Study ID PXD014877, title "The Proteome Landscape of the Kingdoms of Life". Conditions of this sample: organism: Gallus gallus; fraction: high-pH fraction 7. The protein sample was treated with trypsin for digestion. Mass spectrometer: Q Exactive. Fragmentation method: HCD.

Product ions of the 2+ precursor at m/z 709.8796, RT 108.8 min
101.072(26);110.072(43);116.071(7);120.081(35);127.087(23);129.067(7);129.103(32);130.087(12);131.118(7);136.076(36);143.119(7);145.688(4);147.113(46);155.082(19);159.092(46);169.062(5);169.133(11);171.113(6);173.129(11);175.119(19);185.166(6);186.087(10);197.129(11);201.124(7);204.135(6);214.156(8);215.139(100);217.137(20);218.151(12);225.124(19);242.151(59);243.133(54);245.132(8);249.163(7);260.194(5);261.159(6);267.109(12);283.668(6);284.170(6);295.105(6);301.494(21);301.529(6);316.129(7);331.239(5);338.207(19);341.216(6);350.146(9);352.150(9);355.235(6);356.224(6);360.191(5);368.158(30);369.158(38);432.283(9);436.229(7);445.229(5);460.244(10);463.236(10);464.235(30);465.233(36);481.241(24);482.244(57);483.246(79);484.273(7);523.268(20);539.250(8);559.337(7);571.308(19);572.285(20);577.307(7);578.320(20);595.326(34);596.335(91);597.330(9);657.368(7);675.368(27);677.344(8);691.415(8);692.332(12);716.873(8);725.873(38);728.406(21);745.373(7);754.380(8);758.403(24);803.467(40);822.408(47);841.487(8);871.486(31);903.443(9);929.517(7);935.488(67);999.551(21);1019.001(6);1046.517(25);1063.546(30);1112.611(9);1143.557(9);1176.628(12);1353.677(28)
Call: EILQIM[Oxidation]NETLAK (prob. 0.99)
Monoisotopic mass: 1417.7487 Da
Error: -2.8 ppm
Matched intensity: 34%
Organism: Gallus gallus
Ions assigned: 101.072 Imm-Q | 129.103 y1-H2O | 130.087 y1-NH3 | 147.113 y1 | 201.124 y2-NH3 | 215.139 a2 | 218.151 y2 | 225.124 b2-H2O | 243.133 b2 | 331.239 y3 | 338.207 b3-H2O | 355.235 ILQ internal | 356.224 b3 | 432.283 y4 | 484.273 b4 | 523.268 y9-H2O^2 | 657.368 y6-H2O | 675.368 y6 | 758.403 y7-CH4SO | 822.408 y7 | 871.486 y8-CH4SO | 935.488 y8 | 999.551 y9-CH4SO | 1046.517 y9-NH3 | 1063.546 y9 | 1176.628 y10